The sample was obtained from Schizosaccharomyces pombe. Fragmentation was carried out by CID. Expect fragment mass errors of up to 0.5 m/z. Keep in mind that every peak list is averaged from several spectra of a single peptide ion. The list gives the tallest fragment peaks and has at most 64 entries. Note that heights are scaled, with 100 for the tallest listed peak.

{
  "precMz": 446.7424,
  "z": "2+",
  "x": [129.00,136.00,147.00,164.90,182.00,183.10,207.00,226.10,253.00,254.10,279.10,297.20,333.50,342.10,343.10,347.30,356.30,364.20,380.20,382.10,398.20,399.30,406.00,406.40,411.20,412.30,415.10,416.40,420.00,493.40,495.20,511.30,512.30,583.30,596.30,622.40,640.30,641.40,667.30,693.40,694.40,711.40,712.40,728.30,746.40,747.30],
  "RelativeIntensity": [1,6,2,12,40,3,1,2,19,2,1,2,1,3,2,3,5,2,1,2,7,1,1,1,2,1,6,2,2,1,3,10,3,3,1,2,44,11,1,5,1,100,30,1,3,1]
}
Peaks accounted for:
182.00 y1 +Y
253.00 y2 +A
495.20 y4 +LE
226.10 b2 +KP
297.20 b3 +A
398.20 b4 +T
511.30 b5 +L
640.30 b6 +E
711.40 b7 +A
364.20 y3-H2O
746.40 y7-H2O
693.40 b7-H2O
136.00 imm. Y
399.30 b4 M+1
512.30 b5 M+1
641.40 b6 M+1
712.40 b7 M+1
747.30 y7-H2O M+1
Possible sequences:
1. KPATLEAY: high
Modifications: none | Elemental formula: C41H65N9O13 | Backbone bonds with an ion: 6 of 7 | Organism: Schizosaccharomyces pombe